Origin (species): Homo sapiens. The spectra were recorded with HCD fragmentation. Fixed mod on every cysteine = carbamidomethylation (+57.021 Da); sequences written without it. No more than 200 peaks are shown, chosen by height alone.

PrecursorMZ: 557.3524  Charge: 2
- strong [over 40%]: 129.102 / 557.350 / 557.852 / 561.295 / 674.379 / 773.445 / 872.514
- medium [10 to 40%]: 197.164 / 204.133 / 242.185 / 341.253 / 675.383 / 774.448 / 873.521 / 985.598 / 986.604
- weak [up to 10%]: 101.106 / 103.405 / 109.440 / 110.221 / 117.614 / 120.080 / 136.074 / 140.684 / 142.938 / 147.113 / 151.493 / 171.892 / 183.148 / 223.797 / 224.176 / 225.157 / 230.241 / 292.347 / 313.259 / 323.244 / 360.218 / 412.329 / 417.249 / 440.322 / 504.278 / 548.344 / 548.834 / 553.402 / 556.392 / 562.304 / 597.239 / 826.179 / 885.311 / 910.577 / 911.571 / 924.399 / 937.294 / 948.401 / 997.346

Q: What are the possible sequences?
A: KLVVLGSGGVGK
Conf.: 0.99

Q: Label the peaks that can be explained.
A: [(557.350, "p++"), (129.102, "y(1)-H2O+"), (872.514, "y(10)+"), (773.445, "y(9)+"), (557.852, "p++ iso1"), (674.379, "y(8)+"), (561.295, "y(7)+"), (985.598, "y(11)+"), (873.521, "y(10)+ iso1"), (204.133, "y(2)+"), (341.253, "b(3)+"), (242.185, "b(2)+"), (774.448, "y(9)+ iso1"), (675.383, "y(8)+ iso1"), (986.604, "y(11)+ iso1"), (553.402, "b(5)+"), (562.304, "y(7)+ iso1"), (548.834, "p-NH3++"), (440.322, "b(4)+"), (313.259, "a(3)+"), (412.329, "a(4)+"), (504.278, "y(6)+"), (224.176, "b(2)-H2O+"), (323.244, "b(3)-H2O+"), (101.106, "a(1)+"), (225.157, "b(2)-NH3+"), (360.218, "y(4)+"), (147.113, "y(1)+"), (548.344, "p-H2O++"), (910.577, "b(10)+")]

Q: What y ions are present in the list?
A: y1, y2, y4, y6, y7, y8, y9, y10 and y11.

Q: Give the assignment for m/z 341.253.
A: The signal at m/z 341.253 corresponds to b(3)+, namely the first 3 residues (KLV), charge 1+.

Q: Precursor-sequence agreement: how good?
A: The computed m/z is 557.3531; the error is therefore -1.3 ppm.